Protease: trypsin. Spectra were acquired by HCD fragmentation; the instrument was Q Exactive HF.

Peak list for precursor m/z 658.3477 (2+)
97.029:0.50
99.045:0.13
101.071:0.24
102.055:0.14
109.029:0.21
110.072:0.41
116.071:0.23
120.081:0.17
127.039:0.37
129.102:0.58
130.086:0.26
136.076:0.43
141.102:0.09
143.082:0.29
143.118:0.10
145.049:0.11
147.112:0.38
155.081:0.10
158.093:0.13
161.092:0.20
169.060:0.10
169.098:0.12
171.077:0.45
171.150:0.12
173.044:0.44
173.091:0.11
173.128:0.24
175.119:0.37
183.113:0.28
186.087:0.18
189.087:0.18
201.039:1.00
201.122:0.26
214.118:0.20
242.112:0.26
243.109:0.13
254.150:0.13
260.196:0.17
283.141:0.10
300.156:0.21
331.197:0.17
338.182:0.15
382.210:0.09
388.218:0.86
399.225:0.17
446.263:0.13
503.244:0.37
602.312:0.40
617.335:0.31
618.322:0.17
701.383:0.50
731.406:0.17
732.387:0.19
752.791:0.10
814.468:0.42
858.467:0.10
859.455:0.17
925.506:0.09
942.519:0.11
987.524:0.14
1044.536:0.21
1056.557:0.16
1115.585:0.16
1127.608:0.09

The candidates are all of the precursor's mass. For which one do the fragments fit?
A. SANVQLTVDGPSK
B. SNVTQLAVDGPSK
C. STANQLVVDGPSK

Chosen: C (STANQLVVDGPSK). Matches (b and y ions) = 5 for A, 5 for B and 11 for C.

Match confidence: confident, 99%
Identified fragments: 101.071 = imm. Q | 129.102 = y1-H2O | 130.086 = y1-NH3 | 147.112 = y1 | 161.092 = a2 | 171.077 = b2-H2O | 189.087 = b2 | 242.112 = b3-H2O | 331.197 = y3 | 388.218 = y4 | 399.225 = y8-NH3(2+) | 503.244 = y5 | 602.312 = y6 | 701.383 = y7 | 814.468 = y8 | 925.506 = y9-NH3 | 942.519 = y9 | 1056.557 = y10 | 1127.608 = y11